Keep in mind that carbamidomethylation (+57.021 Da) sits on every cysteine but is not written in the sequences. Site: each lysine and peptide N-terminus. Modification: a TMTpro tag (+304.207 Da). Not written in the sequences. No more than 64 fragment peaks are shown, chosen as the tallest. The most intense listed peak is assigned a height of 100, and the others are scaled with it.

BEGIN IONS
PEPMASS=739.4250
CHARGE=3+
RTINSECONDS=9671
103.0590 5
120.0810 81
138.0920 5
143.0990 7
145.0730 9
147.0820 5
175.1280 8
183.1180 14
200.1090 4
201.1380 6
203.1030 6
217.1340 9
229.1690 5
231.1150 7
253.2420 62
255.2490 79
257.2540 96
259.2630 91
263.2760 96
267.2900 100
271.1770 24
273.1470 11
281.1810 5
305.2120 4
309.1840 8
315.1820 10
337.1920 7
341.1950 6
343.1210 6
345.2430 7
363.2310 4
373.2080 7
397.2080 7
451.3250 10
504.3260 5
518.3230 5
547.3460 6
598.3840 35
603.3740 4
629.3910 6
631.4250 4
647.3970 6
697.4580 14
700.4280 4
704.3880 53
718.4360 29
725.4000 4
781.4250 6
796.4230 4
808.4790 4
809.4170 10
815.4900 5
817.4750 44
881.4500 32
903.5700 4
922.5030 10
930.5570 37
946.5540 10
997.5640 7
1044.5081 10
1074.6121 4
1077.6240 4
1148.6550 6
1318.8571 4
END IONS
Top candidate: LGNDLLFAAGDQVFK
Confidence: almost certain, 99%
Close rivals: n/a
PTMs: only the fixed ones; Theoretical neutral mass: 2215.2498 Da; Error: +1.5 ppm; Backbone bonds with an ion: 9 of 14; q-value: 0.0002; Measured neutral mass: 2215.253 Da; Stretches of unproven order: L1-D4, G10-Q12
Peak assignments: 451.3250 = y1+, 598.3840 = y2+, 697.4580 = y3+, 997.5640 = y6+, 704.3880 = b4+, 817.4750 = b5+, 930.5570 = b6+, 1077.6240 = b7+, 1148.6550 = b8+, 808.4790 = y4-NH3+, 120.0810 = F immonium, 305.2120 = tag ion
Another precursor seems to contribute: AVATAVEQVYPFVFESR (3+), giving 718.4360 = b5+, 881.4500 = y7+, 946.5540 = b7+, 1044.5081 = y8+, 1074.6121 = b8+

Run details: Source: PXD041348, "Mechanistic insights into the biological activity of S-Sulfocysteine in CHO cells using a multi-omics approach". In terms of species, the sample is from Cricetulus griseus. Sample details: run type: fraction series; strain: CHO-K1 GS; material: cells; extract: tryptic peptides, high pH reversed-phase fraction; fraction: fraction 3. Digestion: trypsin. Mass spectrometer: timsTOF Pro.